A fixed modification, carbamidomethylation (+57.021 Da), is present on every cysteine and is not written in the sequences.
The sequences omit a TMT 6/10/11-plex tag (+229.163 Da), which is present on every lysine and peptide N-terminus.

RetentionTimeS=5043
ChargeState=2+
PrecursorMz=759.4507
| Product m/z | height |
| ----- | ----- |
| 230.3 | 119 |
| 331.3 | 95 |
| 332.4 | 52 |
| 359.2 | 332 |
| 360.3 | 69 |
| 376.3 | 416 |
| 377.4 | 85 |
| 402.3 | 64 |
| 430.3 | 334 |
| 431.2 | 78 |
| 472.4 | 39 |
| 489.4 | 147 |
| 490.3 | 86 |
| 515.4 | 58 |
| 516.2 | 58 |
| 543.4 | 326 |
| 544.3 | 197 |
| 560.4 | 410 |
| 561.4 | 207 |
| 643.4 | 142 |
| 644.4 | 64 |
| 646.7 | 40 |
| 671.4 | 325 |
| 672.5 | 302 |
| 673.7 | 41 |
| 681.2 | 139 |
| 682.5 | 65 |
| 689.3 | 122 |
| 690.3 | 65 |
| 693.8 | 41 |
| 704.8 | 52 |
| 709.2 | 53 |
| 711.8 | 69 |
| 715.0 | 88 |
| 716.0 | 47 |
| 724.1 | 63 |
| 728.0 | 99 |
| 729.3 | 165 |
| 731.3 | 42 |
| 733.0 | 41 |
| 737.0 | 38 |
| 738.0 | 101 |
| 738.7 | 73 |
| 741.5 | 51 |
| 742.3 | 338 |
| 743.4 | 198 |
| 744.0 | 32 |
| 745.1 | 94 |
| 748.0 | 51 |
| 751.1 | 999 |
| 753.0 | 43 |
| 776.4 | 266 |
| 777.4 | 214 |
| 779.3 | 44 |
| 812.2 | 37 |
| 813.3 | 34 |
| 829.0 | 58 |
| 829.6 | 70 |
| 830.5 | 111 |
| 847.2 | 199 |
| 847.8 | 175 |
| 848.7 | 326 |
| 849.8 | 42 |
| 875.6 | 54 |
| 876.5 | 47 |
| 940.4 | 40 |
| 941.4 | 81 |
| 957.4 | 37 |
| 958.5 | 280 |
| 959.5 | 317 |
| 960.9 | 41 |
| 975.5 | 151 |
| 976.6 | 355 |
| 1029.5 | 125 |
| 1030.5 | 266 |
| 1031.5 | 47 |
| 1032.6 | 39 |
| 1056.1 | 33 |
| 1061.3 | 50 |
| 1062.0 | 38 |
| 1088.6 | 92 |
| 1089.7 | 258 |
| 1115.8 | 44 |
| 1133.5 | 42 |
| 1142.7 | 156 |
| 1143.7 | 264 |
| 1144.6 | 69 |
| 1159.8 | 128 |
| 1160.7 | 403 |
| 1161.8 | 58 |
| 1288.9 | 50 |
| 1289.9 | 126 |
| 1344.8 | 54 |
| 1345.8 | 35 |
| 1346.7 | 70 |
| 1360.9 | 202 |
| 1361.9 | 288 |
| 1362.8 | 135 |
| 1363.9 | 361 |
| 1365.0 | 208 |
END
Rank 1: EALQASEALK
P(correct): 99%
Molecular formula: C61[13C]8H118N14[15N]2O21
Calculated mass: 1516.8867 Da
Precursor mass error: +0.1 ppm
Precursor neutral mass: 1516.887 Da
Order not shown by the fragments: none
Labelled peaks: {"376.3": "y1", "489.4": "y2", "560.4": "y3", "689.3": "y4", "776.4": "y5", "975.5": "y7", "1088.6": "y8", "1159.8": "y9", "359.2": "b1", "430.3": "b2", "543.4": "b3", "671.4": "b4", "742.3": "b5", "958.5": "b7", "1029.5": "b8", "1142.7": "b9", "472.4": "y2-NH3", "830.5": "y6-NH3", "940.4": "b7-H2O", "941.4": "b7-NH3", "331.3": "a1", "402.3": "a2", "515.4": "a3", "643.4": "a4", "360.3": "b1 iso1", "377.4": "y1 iso1", "431.2": "b2 iso1", "690.3": "y4 iso1", "743.4": "b5 iso1"}

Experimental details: The specimen is from Paratrimastix pyriformis. Recorded for this sample: material: cells; tmt channels: differential centrifugation subcellular fractions (LOPIT). The digestion used trypsin. Instrument: Orbitrap Fusion, CID. Low-resolution MS/MS; allow 0.5 m/z on fragment masses.